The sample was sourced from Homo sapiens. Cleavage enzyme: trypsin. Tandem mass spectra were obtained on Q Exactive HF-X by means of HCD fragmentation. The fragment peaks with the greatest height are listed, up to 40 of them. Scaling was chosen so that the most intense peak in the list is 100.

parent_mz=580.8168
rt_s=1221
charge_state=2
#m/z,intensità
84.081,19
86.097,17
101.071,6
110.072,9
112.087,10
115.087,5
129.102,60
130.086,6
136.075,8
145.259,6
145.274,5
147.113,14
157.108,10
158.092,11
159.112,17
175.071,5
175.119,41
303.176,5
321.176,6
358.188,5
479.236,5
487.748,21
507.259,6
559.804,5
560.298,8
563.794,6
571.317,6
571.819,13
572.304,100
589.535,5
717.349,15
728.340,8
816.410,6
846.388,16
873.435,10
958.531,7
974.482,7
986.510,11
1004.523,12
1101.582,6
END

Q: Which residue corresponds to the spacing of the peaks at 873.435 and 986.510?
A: The residue mass of leucine or isoleucine (L/I) is 113.084, which matches the gap of 113.075.

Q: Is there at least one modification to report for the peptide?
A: No, there is none to report.

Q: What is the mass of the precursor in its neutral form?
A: Multiplying (m/z − 1.00728) by 2 gives a neutral mass of 1159.619 Da.

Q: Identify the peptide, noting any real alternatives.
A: RFQQQQGLR (confidence 99%)

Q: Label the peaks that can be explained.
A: [(86.10, "imm(L/I)"), (101.07, "imm(Q)"), (112.09, "imm(R-NH3)"), (157.11, "y1-H2O"), (158.09, "y1-NH3"), (175.12, "y1"), (560.30, "b4"), (571.82, "precursor-H2O++"), (572.30, "precursor-NH3++"), (816.41, "b6"), (873.44, "b7"), (986.51, "b8"), (1004.52, "y8")]

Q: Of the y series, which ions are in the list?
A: y1 and y8.

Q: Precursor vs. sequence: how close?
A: A theoretical m/z of 580.8178 puts the error at -1.7 ppm.

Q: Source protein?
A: Phosphoribosylformylglycinamidine synthase (PFAS, O15067), residues 294 to 302.